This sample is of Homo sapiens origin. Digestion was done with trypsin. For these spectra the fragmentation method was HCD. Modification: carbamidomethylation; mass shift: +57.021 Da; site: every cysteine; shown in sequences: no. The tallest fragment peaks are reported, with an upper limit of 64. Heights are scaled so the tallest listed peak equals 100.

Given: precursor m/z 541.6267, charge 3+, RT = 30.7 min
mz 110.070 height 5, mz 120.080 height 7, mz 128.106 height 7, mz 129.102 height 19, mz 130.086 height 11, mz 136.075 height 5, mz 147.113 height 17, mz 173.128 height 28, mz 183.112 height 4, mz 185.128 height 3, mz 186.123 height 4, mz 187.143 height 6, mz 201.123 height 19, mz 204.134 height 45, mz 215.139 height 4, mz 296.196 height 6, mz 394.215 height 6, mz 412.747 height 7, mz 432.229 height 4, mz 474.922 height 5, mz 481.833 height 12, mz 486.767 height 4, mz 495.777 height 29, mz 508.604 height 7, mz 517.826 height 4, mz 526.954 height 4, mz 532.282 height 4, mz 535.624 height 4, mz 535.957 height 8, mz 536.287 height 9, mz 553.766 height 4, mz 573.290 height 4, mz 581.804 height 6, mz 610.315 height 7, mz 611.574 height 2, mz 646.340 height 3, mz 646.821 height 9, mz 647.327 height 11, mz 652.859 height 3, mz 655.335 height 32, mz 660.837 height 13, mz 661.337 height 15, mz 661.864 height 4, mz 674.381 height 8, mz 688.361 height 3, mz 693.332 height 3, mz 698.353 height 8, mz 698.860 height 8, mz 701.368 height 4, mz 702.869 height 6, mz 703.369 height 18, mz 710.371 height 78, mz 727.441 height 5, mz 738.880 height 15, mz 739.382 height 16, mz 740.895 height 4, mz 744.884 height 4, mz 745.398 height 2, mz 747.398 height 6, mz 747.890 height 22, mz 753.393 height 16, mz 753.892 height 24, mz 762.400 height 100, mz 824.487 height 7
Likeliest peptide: VTIFGDRRPVYDGK (confidence 99%)
Modifications: none
Formula: C73H115N21O21
Calculated mass: 1621.8576 Da
Cleavages seen: 8 of 13
Protein: Protein argonaute-3 (AGO3, Q9H9G7)
Species: Homo sapiens
Measured neutral mass: 1621.858 Da
Fragment matches: 120.080 (F immonium); 129.102 (y1-H2O); 130.086 (y1-NH3); 136.075 (Y immonium); 147.113 (y1); 173.128 (a2); 183.112 (b2-H2O); 186.123 (y2-H2O); 187.143 (internal TI-CO); 201.123 (b2); 204.134 (y2); 215.139 (internal TI); 296.196 (b3-H2O); 474.922 (y12^3); 486.767 (y8-H2O^2); 495.777 (y8^2); 508.604 (y13^3); 535.624 (prec-H2O^3); 535.957 (prec-H2O^3 iso1); 536.287 (prec-H2O^3 iso2); 573.290 (y10-NH3^2); 581.804 (y10^2); 646.821 (y11-NH3^2); 647.327 (y11-NH3^2 iso1); 652.859 (b11^2); 655.335 (y11^2); 701.368 (b12-H2O^2); 702.869 (y12-H2O^2); 703.369 (y12-NH3^2); 710.371 (b12^2); 738.880 (b13^2); 739.382 (b13^2 iso1); 753.393 (y13-H2O^2); 753.892 (y13-NH3^2); 762.400 (y13^2)